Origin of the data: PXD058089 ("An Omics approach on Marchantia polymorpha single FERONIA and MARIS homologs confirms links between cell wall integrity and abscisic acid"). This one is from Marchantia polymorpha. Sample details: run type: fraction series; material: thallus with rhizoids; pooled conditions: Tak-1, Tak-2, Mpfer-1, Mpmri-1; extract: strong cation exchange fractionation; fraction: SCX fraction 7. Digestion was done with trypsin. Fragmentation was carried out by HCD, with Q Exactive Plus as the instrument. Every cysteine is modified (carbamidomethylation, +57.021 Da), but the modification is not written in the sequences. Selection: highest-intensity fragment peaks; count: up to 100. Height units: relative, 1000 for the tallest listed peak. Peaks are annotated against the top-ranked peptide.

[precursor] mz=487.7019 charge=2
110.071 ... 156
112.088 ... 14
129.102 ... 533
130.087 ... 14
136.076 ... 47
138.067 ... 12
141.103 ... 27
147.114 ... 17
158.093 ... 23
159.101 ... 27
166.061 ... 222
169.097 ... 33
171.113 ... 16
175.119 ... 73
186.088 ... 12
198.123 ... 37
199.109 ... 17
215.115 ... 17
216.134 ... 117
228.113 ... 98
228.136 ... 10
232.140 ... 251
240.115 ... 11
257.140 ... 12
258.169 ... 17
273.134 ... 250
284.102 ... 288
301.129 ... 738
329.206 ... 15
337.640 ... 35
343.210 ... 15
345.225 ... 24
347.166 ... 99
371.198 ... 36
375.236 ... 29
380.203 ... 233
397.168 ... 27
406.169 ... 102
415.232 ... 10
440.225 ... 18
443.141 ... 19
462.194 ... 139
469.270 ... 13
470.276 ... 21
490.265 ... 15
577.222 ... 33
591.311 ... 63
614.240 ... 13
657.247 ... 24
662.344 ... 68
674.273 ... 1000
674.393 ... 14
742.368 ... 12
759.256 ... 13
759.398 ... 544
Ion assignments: {"y1": 175.119, "y2": 232.140, "y3": 347.166, "y4": 462.194, "y5": 577.222, "y6": 674.273, "y6++": 337.640, "y7++": 406.169, "b2": 301.129, "y1-NH3": 158.093, "y2-NH3": 215.115, "y6-NH3": 657.247, "y7-H2O++": 397.168, "a2": 273.134, "PDDD internal": 443.141, "imm(H)": 110.071, "imm(R-NH3)": 112.088, "imm(Y)": 136.076}
Sequence: YHPDDDGR
Assignment confidence: 99%
Chemical formula: C40H55N13O16
Precursor mass error: +0.3 ppm
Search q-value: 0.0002
Measured neutral mass: 973.389 Da